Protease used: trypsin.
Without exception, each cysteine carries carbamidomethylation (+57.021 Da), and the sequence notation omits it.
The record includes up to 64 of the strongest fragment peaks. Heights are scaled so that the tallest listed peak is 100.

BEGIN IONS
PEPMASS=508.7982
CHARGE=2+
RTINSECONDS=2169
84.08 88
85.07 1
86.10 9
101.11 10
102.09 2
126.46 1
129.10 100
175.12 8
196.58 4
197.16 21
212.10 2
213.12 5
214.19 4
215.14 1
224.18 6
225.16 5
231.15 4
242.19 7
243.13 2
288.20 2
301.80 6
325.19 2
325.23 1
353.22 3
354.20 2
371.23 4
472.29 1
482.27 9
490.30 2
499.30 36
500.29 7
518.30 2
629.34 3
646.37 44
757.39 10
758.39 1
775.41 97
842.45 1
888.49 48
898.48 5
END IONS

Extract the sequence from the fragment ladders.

The neutral mass is 1015.582 Da for the 2+ precursor at m/z 508.7982.

Beginning at water plus a proton (19.018), read the y ions from the C-terminus:
y1 175.12: +156.10 = R
y2 288.20: +113.08 = L/I
y4 499.30: +211.10 = maybe N + P; order not shown
y5 646.37: +147.07 = F
y6 775.41: +129.04 = E
y7 888.49: +113.08 = L/I
Gap between the last y ion and the whole peptide (MH+): 128.10 = K

In the b series, reading runs from the N-terminus and begins at a proton (1.007):
b2 242.19: +241.18 = maybe K + L/I; order not shown
b3 371.23: +129.04 = E
b4 518.30: +147.07 = F

Sequence with mass gaps: KLEF<gap 211.10>LR. L is written for L/I.

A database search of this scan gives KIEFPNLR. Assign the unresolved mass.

PN weighs 211.096, for the gap of 211.10.
Peptide mass: 1015.581 Da (calculated).

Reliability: 0.99
Fragment matches:
| m/z | ion |
|---|---|
| 84.08 | imm. K-NH3 |
| 86.10 | imm. L/I |
| 101.11 | a1 |
| 175.12 | y1 |
| 212.10 | PN internal |
| 214.19 | a2 |
| 215.14 | IE-CO internal |
| 224.18 | b2-H2O |
| 225.16 | b2-NH3 |
| 242.19 | b2 |
| 243.13 | IE internal |
| 288.20 | y2 |
| 325.19 | PNL internal |
| 353.22 | b3-H2O |
| 354.20 | b3-NH3 |
| 371.23 | b3 |
| 482.27 | y4-NH3 |
| 490.30 | a4 |
| 499.30 | y4 |
| 500.29 | precursor-NH3++ |
| 518.30 | b4 |
| 629.34 | y5-NH3 |
| 646.37 | y5 |
| 757.39 | y6-H2O |
| 758.39 | y6-NH3 |
| 775.41 | y6 |
| 888.49 | y7 |